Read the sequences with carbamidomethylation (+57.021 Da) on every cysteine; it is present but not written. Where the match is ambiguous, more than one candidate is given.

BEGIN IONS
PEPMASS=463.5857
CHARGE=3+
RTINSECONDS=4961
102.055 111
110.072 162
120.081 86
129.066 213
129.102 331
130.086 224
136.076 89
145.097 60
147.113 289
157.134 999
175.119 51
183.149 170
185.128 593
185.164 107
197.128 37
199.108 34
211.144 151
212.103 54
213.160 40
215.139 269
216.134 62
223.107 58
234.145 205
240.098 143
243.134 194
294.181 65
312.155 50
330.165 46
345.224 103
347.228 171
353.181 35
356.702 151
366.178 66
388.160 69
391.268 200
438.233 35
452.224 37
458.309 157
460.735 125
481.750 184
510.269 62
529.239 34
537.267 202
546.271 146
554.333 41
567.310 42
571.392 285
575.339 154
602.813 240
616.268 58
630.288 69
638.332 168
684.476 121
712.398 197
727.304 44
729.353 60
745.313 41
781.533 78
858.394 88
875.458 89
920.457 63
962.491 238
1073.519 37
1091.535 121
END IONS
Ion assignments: y(1) +K at 147.113, y(2) +S at 234.145, y(3) +L at 347.228, y(5) +ID at 575.339, y(6) +H at 712.398, y(6)(2+) at 356.702, y(7) +Y at 875.458, y(7)(2+) at 438.233, y(8) +S at 962.491, y(8)(2+) at 481.750, y(9) +E at 1091.535, y(9)(2+) at 546.271, y(10)(2+) +L at 602.813, y(11)(2+) +A at 638.332, b(2) +LA at 185.128, y(1)-H2O at 129.102, y(1)-NH3 at 130.086, y(2)-H2O at 216.134, y(9)-H2O at 1073.519, y(9)-H2O(2+) at 537.267, a(2) at 157.134, int(LE-CO) at 215.139, int(LE) at 243.134, int(LES-H2O) at 312.155, int(LES) at 330.165, int(HID) at 366.178, int(SYH) at 388.160, int(YHID) at 529.239, immonium E at 102.055, immonium H at 110.072, immonium Y at 136.076
Candidates, best first:
1) LALESYHIDLSK (0.99)
PTMs: none | Elemental formula: C63H101N15O20 | Precursor error: +0.4 ppm | Matched intensity: 67% | Backbone bonds with an ion: 10 of 11 | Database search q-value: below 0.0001 | Protein: Uncharacterized protein (NEMVEDRAFT_v1g247411, A7SU27) | Residues: 71-82 | Stretches of unproven order: I8-D9

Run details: Taxonomy: Nematostella vectensis. Digested with trypsin. These are HCD spectra acquired on Q Exactive.